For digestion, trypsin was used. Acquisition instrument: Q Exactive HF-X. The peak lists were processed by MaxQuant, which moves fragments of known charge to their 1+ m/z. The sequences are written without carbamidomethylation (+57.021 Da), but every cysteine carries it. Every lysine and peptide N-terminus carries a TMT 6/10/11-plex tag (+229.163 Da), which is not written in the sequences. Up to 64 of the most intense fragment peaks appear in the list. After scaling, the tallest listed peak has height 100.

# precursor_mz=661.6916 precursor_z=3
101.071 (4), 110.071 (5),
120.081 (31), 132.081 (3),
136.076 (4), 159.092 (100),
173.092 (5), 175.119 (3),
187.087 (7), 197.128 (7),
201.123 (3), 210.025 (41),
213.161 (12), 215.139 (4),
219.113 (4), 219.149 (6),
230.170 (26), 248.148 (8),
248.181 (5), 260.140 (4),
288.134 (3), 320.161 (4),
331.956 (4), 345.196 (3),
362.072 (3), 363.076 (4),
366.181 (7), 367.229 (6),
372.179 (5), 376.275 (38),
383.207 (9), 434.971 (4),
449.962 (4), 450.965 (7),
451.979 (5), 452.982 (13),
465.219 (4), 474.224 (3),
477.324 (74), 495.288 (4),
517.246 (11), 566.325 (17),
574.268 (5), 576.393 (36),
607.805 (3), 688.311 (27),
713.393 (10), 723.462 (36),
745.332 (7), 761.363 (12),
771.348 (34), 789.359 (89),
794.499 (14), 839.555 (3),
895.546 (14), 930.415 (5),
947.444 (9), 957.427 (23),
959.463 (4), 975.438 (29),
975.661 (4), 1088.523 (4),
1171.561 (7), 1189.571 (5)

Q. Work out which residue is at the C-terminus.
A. That is lysine (K).

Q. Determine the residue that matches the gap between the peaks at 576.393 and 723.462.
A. The residue mass of phenylalanine (F) is 147.068, which matches the gap of 147.069.

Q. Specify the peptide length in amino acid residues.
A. Number of residues: 14.

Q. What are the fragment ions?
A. 376.28 y1 +K, 477.32 y2 +T, 576.39 y3 +V, 723.46 y4 +F, 794.50 y5 +A, 895.55 y6 +T, 345.20 b1 +D, 517.25 b3 +GN(deam), 574.27 b4 +G, 688.31 b5 +N, 789.36 b6 +T, 975.44 b7 +W, 1088.52 b8 +L, 1189.57 b9 +T, 771.35 b6-H2O, 957.43 b7-H2O, 1171.56 b9-H2O, 761.36 a6, 947.44 a7, 173.09 int. TA, 197.13 int. LT-H2O, 201.12 int. VT, 215.14 int. LT, 219.11 int. AF, 260.14 int. TW-CO, 288.13 int. TW, 320.16 int. TAF, 120.08 imm(F), 159.09 imm(W), 230.17 whole tag

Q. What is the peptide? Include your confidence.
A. DGN(deam)GNTWLTAFVTK (prob. 98%)

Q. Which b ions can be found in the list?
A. b1, b3, b4, b5, b6, b7, b8 and b9.

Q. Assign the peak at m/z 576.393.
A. Peak at m/z 576.393, assigned y3: the last 3 residues (VTK), charge 1+.